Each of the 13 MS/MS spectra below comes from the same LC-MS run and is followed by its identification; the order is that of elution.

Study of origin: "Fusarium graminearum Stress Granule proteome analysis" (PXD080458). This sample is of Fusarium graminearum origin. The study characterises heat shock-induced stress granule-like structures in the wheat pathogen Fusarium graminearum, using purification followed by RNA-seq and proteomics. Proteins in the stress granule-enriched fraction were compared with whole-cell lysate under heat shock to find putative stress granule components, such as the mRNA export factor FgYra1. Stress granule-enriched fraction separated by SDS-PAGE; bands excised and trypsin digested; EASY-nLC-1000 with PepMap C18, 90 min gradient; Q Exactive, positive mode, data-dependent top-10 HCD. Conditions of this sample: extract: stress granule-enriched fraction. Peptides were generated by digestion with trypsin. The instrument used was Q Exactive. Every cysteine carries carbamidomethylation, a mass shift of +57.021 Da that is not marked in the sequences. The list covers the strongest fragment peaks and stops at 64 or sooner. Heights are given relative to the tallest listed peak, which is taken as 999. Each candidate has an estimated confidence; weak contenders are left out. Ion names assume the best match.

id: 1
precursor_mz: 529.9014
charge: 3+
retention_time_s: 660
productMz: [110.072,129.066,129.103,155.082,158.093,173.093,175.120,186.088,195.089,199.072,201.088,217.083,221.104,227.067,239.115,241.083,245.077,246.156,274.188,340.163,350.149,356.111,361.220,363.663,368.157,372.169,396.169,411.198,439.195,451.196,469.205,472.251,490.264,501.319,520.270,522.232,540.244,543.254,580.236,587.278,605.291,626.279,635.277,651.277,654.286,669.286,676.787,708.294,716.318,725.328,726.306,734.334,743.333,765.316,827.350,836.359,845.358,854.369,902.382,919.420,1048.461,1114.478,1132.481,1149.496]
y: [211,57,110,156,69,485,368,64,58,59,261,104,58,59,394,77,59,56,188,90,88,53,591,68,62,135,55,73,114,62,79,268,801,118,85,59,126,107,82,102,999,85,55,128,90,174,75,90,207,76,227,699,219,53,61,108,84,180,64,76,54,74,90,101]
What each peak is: 175.120 is y_1; 274.188 is y_2; 361.220 is y_3; 490.264 is y_4; 605.291 is y_5; 734.334 is y_6; 919.420 is y_8; 1048.461 is y_9; 1149.496 is y_10; 201.088 is b_2; 439.195 is b_4; 540.244 is b_5; 669.286 is b_6; 726.306 is b_7; 363.663 is b_7^2; 854.369 is b_8; 158.093 is y_1-NH3; 472.251 is y_4-H2O; 587.278 is y_5-H2O; 716.318 is y_6-H2O; 845.358 is y_7-NH3; 902.382 is y_8-NH3; 1132.481 is y_10-NH3; 635.277 is y_11-NH3^2; 522.232 is b_5-H2O; 651.277 is b_6-H2O; 708.294 is b_7-H2O; 836.359 is b_8-H2O; 173.093 is a_2; 411.198 is a_4; 186.088 is internal GQ; 199.072 is internal ES-H2O; 217.083 is internal ES; 221.104 is internal TH-H2O; 227.067 is internal ED-H2O; 239.115 is internal TH; 245.077 is internal ED; 340.163 is internal THT; 350.149 is internal ETH-H2O; 368.157 is internal ETH; 469.205 is internal ETHT; 110.072 is imm. H
Best hit: AETHTEGQEDESVR (0.99)
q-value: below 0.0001
Neutral mass: 1586.682 Da

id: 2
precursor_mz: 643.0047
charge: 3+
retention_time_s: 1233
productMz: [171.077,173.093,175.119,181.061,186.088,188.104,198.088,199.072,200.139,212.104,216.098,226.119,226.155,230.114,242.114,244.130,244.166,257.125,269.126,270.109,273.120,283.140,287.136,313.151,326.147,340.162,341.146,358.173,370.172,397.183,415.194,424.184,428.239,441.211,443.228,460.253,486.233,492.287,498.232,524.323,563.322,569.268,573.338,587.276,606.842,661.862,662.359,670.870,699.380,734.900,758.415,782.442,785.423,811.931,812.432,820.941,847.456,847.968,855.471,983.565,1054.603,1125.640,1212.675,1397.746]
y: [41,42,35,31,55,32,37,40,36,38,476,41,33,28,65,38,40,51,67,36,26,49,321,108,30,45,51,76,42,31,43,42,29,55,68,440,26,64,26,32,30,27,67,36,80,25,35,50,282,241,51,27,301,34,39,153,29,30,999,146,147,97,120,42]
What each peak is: 175.119 is y_1; 460.253 is y_4; 573.338 is y_5; 758.415 is y_7; 855.471 is y_8; 428.239 is y_8^2; 983.565 is y_9; 492.287 is y_9^2; 1054.603 is y_10; 1125.640 is y_11; 563.322 is y_11^2; 1212.675 is y_12; 606.842 is y_12^2; 670.870 is y_13^2; 1397.746 is y_14; 699.380 is y_14^2; 734.900 is y_15^2; 785.423 is y_16^2; 820.941 is y_17^2; 216.098 is b_2; 287.136 is b_3; 358.173 is b_4; 587.276 is b_7; 443.228 is y_4-NH3; 661.862 is y_13-H2O^2; 662.359 is y_13-NH3^2; 811.931 is y_17-H2O^2; 812.432 is y_17-NH3^2; 847.456 is y_18-H2O^2; 198.088 is b_2-H2O; 199.072 is b_2-NH3; 269.126 is b_3-H2O; 270.109 is b_3-NH3; 340.162 is b_4-H2O; 341.146 is b_4-NH3; 441.211 is b_5-H2O; 569.268 is b_7-H2O; 188.104 is a_2; 173.093 is internal AT; 186.088 is internal NA; 200.139 is internal AK; 212.104 is internal PN; 226.119 is internal AAT-H2O; 226.155 is internal KP; 230.114 is internal TAG; 244.130 is internal AAT; 257.125 is internal NAA; 273.120 is internal GQS; 283.140 is internal PNA
Best hit: TNAATAGQSAAKPNAIPSTR (0.99)
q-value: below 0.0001
Neutral mass: 1925.992 Da

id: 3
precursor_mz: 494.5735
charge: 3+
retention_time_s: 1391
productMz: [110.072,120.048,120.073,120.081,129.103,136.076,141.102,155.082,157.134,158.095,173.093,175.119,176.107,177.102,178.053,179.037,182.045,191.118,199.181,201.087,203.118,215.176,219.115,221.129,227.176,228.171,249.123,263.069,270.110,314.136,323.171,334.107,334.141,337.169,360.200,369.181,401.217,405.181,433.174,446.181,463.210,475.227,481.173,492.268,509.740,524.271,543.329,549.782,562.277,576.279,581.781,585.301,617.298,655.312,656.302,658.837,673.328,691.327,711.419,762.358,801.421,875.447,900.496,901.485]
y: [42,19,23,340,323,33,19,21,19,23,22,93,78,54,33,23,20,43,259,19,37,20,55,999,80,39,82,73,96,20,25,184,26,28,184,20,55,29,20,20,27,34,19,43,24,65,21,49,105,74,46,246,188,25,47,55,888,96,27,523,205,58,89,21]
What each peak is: 175.119 is y_1; 360.200 is y_3; 475.227 is y_4; 576.279 is y_5; 673.328 is y_6; 337.169 is y_6^2; 801.421 is y_7; 401.217 is y_7^2; 900.496 is y_8; 524.271 is y_9^2; 581.781 is y_10^2; 617.298 is y_11^2; 249.123 is b_2; 158.095 is y_1-NH3; 655.312 is y_6-H2O; 656.302 is y_6-NH3; 492.268 is y_9-CH4SO^2; 549.782 is y_10-CH4SO^2; 585.301 is y_11-CH4SO^2; 221.129 is a_2; 191.118 is internal FA-CO; 219.115 is internal FA; 228.171 is internal VK; 263.069 is internal DM[Oxidation]; 314.136 is internal PTD; 334.107 is internal ADM[Oxidation]; 334.141 is internal FAD; 433.174 is internal ADM[Oxidation]V; 120.081 is imm. F
Best hit: TFADM[Oxidation]VKPTDANR (0.99)
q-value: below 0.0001
Neutral mass: 1480.699 Da

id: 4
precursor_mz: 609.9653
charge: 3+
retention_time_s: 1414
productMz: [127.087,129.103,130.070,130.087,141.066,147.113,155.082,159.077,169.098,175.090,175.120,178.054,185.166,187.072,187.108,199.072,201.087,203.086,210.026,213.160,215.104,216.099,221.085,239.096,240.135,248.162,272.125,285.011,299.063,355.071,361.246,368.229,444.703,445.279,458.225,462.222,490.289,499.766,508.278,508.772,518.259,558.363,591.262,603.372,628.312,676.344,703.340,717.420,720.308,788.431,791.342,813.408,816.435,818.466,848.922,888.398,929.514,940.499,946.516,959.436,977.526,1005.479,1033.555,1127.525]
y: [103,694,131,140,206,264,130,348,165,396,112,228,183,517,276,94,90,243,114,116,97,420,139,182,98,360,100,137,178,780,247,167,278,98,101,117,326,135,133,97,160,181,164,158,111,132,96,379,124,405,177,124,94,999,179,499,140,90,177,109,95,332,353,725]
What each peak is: 147.113 is y_1; 462.222 is y_4; 591.262 is y_5; 720.308 is y_6; 791.342 is y_7; 888.398 is y_8; 444.703 is y_8^2; 959.436 is y_9; 1127.525 is y_11; 628.312 is y_12^2; 813.408 is y_16^2; 848.922 is y_17^2; 203.086 is b_2; 940.499 is b_10; 129.103 is y_1-H2O; 130.087 is y_1-NH3; 130.070 is y_2-NH3^2; 676.344 is y_13-NH3^2; 175.090 is a_2; 240.135 is internal PAA; 272.125 is internal AEA; 368.229 is internal KPAA
Best hit: MAEAGIKPAAPAEEEGEK (0.99)
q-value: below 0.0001
Neutral mass: 1826.874 Da

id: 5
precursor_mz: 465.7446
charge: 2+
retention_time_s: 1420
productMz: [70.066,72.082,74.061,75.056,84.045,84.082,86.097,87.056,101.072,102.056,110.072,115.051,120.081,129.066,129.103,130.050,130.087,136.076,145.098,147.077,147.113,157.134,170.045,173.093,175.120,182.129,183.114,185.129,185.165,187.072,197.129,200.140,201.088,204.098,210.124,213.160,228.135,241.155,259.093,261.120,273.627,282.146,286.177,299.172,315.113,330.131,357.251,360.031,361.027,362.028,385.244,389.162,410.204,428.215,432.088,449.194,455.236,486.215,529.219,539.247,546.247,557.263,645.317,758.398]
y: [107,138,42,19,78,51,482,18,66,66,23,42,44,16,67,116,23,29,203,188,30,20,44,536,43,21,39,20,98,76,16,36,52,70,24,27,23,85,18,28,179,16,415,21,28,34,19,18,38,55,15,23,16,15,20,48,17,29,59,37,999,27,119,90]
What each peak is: 175.120 is y_1; 449.194 is y_4; 546.247 is y_5; 273.627 is y_5^2; 645.317 is y_6; 758.398 is y_7; 173.093 is b_2; 286.177 is b_3; 385.244 is b_4; 529.219 is y_5-NH3; 74.061 is a_1; 145.098 is a_2; 357.251 is a_4; 157.134 is internal AL-CO; 185.129 is internal AL; 185.165 is internal LV-CO; 197.129 is internal VP; 213.160 is internal LV; 315.113 is internal PGC; 70.066 is imm. P; 72.082 is imm. V; 86.097 is imm. L/I
Best hit: TALVPGCGR (0.99)
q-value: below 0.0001
Neutral mass: 929.475 Da

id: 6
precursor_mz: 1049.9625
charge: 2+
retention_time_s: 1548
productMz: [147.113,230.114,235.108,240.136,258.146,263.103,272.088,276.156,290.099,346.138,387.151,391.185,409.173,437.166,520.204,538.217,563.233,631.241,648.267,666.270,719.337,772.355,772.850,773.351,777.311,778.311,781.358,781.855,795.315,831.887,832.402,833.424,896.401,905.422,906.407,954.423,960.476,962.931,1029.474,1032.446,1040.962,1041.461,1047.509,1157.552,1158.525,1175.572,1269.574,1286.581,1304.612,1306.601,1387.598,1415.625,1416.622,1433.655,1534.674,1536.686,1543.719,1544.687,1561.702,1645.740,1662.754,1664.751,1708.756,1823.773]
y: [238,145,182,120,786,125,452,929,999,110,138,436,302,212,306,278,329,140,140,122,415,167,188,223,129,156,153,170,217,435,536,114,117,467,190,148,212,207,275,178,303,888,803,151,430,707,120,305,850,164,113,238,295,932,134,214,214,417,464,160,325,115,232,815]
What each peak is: 147.113 is y_1; 276.156 is y_2; 391.185 is y_3; 563.233 is y_5; 719.337 is y_6; 832.402 is y_7; 960.476 is y_8; 1047.509 is y_9; 1175.572 is y_10; 1304.612 is y_11; 1433.655 is y_12; 1561.702 is y_13; 781.358 is y_13^2; 1662.754 is y_14; 831.887 is y_14^2; 905.422 is y_15^2; 962.931 is y_16^2; 290.099 is b_3; 437.166 is b_4; 538.217 is b_5; 666.270 is b_6; 795.315 is b_7; 1536.686 is b_13; 1708.756 is b_15; 1823.773 is b_16; 258.146 is y_2-H2O; 1157.552 is y_10-H2O; 1158.525 is y_10-NH3; 1286.581 is y_11-H2O; 1415.625 is y_12-H2O; 1416.622 is y_12-NH3; 1543.719 is y_13-H2O; 1544.687 is y_13-NH3; 772.355 is y_13-H2O^2; 772.850 is y_13-NH3^2; 1645.740 is y_14-NH3; 896.401 is y_15-H2O^2; 954.423 is y_16-NH3^2; 272.088 is b_3-H2O; 520.204 is b_5-H2O; 648.267 is b_6-H2O; 777.311 is b_7-H2O; 409.173 is a_4; 1040.962 is p-H2O^2; 1041.461 is p-NH3^2; 230.114 is internal TQ; 235.108 is internal DF-CO; 263.103 is internal DF; 387.151 is internal QEE; 773.351 is y_13-NH3^2+i; 781.855 is y_13^2+i
Best hit: SSDFTQEEQSQLRGDDEK (0.99)
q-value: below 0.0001
Neutral mass: 2097.910 Da

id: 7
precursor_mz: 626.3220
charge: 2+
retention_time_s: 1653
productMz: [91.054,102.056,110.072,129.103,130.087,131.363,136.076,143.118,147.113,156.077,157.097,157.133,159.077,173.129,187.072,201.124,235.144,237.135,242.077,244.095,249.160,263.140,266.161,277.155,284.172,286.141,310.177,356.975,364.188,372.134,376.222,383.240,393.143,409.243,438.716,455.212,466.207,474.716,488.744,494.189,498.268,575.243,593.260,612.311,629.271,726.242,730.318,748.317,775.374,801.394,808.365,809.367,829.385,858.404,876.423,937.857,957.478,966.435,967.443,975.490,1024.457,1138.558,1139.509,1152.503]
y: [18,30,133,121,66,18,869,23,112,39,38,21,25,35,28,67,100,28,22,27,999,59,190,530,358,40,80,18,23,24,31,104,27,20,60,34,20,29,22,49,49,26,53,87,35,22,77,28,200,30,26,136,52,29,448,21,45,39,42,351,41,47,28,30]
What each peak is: 147.113 is y_1; 284.172 is y_2; 383.240 is y_3; 498.268 is y_4; 612.311 is y_5; 775.374 is y_6; 876.423 is y_7; 438.716 is y_7^2; 975.490 is y_8; 1138.558 is y_9; 277.155 is b_2; 376.222 is b_3; 129.103 is y_1-H2O; 130.087 is y_1-NH3; 266.161 is y_2-H2O; 858.404 is y_7-H2O; 957.478 is y_8-H2O; 249.160 is a_2; 173.129 is internal VT-CO; 201.124 is internal VT; 235.144 is internal YV-CO; 237.135 is internal VH; 263.140 is internal YV; 364.188 is internal YVT; 393.143 is internal YND; 466.207 is internal NDVH; 494.189 is internal TYND; 110.072 is imm. H; 136.076 is imm. Y
Best hit: LYVTYNDVHK (0.99)
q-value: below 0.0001
Neutral mass: 1250.629 Da

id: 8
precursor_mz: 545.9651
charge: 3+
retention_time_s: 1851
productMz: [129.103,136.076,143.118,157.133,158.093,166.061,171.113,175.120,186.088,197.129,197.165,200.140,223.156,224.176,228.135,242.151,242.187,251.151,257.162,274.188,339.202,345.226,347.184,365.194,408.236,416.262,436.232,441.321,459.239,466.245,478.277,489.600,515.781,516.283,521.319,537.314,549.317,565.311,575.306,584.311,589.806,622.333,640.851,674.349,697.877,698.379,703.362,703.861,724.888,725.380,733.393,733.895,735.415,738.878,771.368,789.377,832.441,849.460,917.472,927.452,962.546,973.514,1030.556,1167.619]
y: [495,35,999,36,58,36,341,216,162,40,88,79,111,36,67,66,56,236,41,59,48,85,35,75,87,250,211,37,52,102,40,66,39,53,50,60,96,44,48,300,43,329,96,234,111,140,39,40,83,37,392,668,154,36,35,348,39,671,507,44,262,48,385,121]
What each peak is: 175.120 is y_1; 274.188 is y_2; 345.226 is y_3; 416.262 is y_4; 674.349 is y_6; 789.377 is y_7; 917.472 is y_8; 459.239 is y_8^2; 1030.556 is y_9; 515.781 is y_9^2; 1167.619 is y_10; 584.311 is y_10^2; 640.851 is y_11^2; 697.877 is y_12^2; 733.393 is y_13^2; 171.113 is b_2; 242.151 is b_3; 962.546 is b_9; 158.093 is y_1-NH3; 257.162 is y_2-NH3; 771.368 is y_7-H2O; 575.306 is y_10-H2O^2; 143.118 is a_2; 186.088 is internal AN; 200.140 is internal NI-CO; 223.156 is internal IH-CO; 228.135 is internal NI; 251.151 is internal IH; 365.194 is internal NIH; 436.232 is internal ANIH; 478.277 is internal NIHL; 698.379 is y_12^2+i; 733.895 is y_13^2+i
Best hit: GLANIHLKDEEAAVR (0.99)
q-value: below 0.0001
Neutral mass: 1634.873 Da
Probably mixed in: KINLGVGAYR (2+), giving 242.187 is b_2; 466.245 is y_4; 565.311 is y_5; 622.333 is y_6; 735.415 is y_7; 849.460 is y_8

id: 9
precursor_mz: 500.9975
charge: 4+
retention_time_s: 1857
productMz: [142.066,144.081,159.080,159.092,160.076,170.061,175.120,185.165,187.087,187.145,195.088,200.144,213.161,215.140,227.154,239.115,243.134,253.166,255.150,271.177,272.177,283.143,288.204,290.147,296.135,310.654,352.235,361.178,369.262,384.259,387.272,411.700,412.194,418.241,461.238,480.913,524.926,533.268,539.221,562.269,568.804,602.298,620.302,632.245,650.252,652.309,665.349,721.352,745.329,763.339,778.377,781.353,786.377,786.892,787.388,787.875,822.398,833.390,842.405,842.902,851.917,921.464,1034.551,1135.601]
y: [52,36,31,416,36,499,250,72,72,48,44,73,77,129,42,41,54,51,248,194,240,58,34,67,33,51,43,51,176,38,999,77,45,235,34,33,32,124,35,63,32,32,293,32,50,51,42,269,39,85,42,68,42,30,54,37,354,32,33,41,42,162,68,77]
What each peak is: 175.120 is y_1; 290.147 is y_2; 418.241 is y_3; 533.268 is y_4; 620.302 is y_5; 310.654 is y_5^2; 721.352 is y_6; 361.178 is y_6^2; 822.398 is y_7; 411.700 is y_7^2; 921.464 is y_8; 461.238 is y_8^2; 1034.551 is y_9; 1135.601 is y_10; 665.349 is y_12^2; 786.892 is y_14^2; 524.926 is y_14^3; 602.298 is y_5-H2O; 778.377 is y_14-NH3^2; 842.405 is y_15-H2O^2; 842.902 is y_15-NH3^2; 272.177 is a_2; 185.165 is internal LV-CO; 187.145 is internal TL-CO; 195.088 is internal GH; 213.161 is internal LV; 215.140 is internal TL; 239.115 is internal HT; 243.134 is internal LE; 296.135 is internal GHT; 159.092 is imm. W; 787.388 is y_14^2+i
Best hit: WLEDQGHTLVTTSDKDR (0.99)
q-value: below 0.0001
Neutral mass: 1999.961 Da

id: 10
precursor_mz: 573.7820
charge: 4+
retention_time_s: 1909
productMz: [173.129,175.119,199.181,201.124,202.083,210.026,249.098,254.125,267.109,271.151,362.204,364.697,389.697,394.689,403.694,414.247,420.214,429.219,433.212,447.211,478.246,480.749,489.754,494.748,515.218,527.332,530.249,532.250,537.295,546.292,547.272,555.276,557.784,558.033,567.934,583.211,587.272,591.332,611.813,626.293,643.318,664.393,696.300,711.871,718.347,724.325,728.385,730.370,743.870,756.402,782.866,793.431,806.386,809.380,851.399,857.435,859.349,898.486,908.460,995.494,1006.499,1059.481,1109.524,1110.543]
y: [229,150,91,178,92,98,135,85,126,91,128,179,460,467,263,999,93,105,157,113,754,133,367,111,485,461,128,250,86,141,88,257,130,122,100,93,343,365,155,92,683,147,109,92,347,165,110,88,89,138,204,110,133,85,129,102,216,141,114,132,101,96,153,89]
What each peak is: 175.119 is y_1; 478.246 is y_4; 591.332 is y_5; 728.385 is y_6; 364.697 is y_6^2; 857.435 is y_7; 429.219 is y_7^2; 1059.481 is y_9; 530.249 is y_9^2; 587.272 is y_10^2; 743.870 is y_13^2; 271.151 is b_2; 515.218 is b_4; 643.318 is b_5; 806.386 is b_6; 403.694 is b_6^2; 447.211 is b_7^2; 1006.499 is b_8; 718.347 is b_12^2; 782.866 is b_13^2; 851.399 is b_14^2; 567.934 is b_14^3; 414.247 is y_4-CH4SO; 527.332 is y_5-CH4SO; 664.393 is y_6-CH4SO; 793.431 is y_7-CH4SO; 420.214 is y_7-H2O^2; 908.460 is y_8-CH4SO; 995.494 is y_9-CH4SO; 555.276 is y_10-CH4SO^2; 711.871 is y_13-CH4SO^2; 254.125 is b_2-NH3; 626.293 is b_5-NH3; 394.689 is b_6-H2O^2; 494.748 is b_8-H2O^2; 557.784 is p-CH4SO^4; 173.129 is internal SL-CO; 201.124 is internal SL; 202.083 is internal NS; 249.098 is internal EH-H2O; 267.109 is internal EH; 558.033 is p-CH4SO^4+i
Best hit: NREDKYSLLNSDEHIGVM[Oxidation]R (0.99)
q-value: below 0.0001
Neutral mass: 2291.099 Da

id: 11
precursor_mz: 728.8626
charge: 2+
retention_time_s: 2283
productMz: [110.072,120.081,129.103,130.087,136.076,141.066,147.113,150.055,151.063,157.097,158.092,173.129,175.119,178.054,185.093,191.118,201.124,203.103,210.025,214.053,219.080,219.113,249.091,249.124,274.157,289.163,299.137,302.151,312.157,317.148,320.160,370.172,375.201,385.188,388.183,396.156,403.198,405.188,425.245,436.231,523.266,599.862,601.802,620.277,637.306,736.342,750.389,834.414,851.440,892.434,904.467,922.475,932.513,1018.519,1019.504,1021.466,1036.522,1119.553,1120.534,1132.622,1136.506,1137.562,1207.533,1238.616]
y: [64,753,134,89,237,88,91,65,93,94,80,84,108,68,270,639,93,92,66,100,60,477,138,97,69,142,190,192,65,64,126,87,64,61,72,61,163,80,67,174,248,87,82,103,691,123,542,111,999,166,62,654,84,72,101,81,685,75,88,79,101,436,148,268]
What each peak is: 175.119 is y_1; 289.163 is y_3; 436.231 is y_4; 523.266 is y_5; 637.306 is y_6; 750.389 is y_7; 851.440 is y_8; 922.475 is y_9; 1036.522 is y_10; 1137.562 is y_11; 1238.616 is y_12; 219.113 is b_2; 320.160 is b_3; 158.092 is y_1-NH3; 620.277 is y_6-NH3; 834.414 is y_8-NH3; 904.467 is y_9-H2O; 1119.553 is y_11-H2O; 1120.534 is y_11-NH3; 302.151 is b_3-H2O; 403.198 is b_4-H2O; 191.118 is a_2; 185.093 is internal TT-H2O; 203.103 is internal TT; 249.124 is internal FT; 299.137 is internal TTN-H2O; 317.148 is internal TTN; 388.183 is internal TTNA; 120.081 is imm. F
Best hit: AFTTNATINSFGGR (0.99)
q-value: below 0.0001
Neutral mass: 1455.711 Da

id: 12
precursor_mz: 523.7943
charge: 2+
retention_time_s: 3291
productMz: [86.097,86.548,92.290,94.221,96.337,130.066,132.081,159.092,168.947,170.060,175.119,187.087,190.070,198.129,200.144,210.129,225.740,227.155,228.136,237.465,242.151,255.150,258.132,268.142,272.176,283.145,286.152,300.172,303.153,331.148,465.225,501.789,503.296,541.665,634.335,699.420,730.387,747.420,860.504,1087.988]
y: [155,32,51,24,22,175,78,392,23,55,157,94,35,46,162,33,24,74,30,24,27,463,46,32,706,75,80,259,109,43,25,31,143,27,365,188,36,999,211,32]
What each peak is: 175.119 is y_1; 503.296 is y_4; 634.335 is y_5; 747.420 is y_6; 860.504 is y_7; 300.172 is b_2; 286.152 is y_2-NH3; 730.387 is y_6-NH3; 272.176 is a_2; 242.151 is internal LQ; 86.097 is imm. L/I; 159.092 is imm. W
Best hit: WLLMSLQR (0.99)
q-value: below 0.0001
Neutral mass: 1045.574 Da

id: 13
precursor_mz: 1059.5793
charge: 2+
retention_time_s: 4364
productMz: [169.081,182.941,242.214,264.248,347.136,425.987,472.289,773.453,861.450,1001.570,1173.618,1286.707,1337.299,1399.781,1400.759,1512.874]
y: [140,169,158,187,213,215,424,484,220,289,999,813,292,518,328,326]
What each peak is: 472.289 is y_4; 773.453 is y_7; 1001.570 is y_9; 1173.618 is y_11; 1286.707 is y_12; 1399.781 is y_13; 1512.874 is y_14; 347.136 is b_3-H2O
Best hit: YSNLQLIIGDLDSLTPTVR (0.90)
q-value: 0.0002
Neutral mass: 2117.144 Da